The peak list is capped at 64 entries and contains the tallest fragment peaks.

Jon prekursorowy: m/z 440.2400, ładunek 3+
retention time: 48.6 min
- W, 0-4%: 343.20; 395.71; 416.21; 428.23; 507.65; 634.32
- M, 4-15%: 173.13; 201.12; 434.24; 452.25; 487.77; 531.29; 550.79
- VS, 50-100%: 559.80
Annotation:
559.80: y10^2+
173.13: a2
550.79: y10-H2O^2+
201.12: b2
434.24: p-H2O^3+
343.20: b7^2+
634.32: y5
395.71: y6^2+
Suggested sequence: SLLSAGRARCVW - strong; or SLGSALRPSTSRS - very weak
PTMs: none; Chemical formula: C57H95N19O15S; Theoretical neutral mass: 1317.6976 Da; Mass error: +0.5 ppm; Bonds covered: 3 of 11; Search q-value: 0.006; Source protein: A disintegrin and metalloproteinase with thrombospondin motifs 13 (ADAMTS13, Q76LX8); Residues: 272-283; Protein's organism: Homo sapiens; Observed mass: 1317.698 Da; Residues the ladder does not order: S1-L2, L3-G6, A8-W12

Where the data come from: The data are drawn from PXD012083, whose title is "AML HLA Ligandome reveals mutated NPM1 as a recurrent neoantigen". The sample derives from Homo sapiens. Recorded for this sample: material: peripheral blood mononuclear cells; clinical group: acute myeloid leukemia; extract: HLA-bound peptides (immunoprecipitation). Sample preparation did not include digestion with a protease. The experiment used CID for fragmentation.